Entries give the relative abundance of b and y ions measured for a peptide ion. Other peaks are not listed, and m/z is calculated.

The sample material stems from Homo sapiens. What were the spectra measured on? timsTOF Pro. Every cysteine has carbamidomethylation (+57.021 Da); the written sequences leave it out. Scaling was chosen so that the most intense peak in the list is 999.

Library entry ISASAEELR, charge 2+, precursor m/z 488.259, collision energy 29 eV
288.203  213 y2
417.246  213 y3
546.288  454 y4
617.325  505 y5
688.315  112 b7
704.357  999 y6
775.394  461 y7
862.427  843 y8

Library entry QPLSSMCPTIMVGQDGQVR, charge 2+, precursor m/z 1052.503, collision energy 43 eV
274.187  999 y2
459.267  570 y4
574.294  372 y5
644.307  361 b6
702.353  801 y6
759.374  367 y7
804.338  401 b7
858.443  418 y8
989.483  694 y9
1102.567  356 y10
1115.522  265 b10
1300.668  457 y12
1460.698  440 y13

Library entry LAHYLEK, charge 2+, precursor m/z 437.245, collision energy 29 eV
276.155  660 y2
322.187  925 b3
485.251  956 b4
552.303  999 y4
689.362  487 y5
760.399  888 y6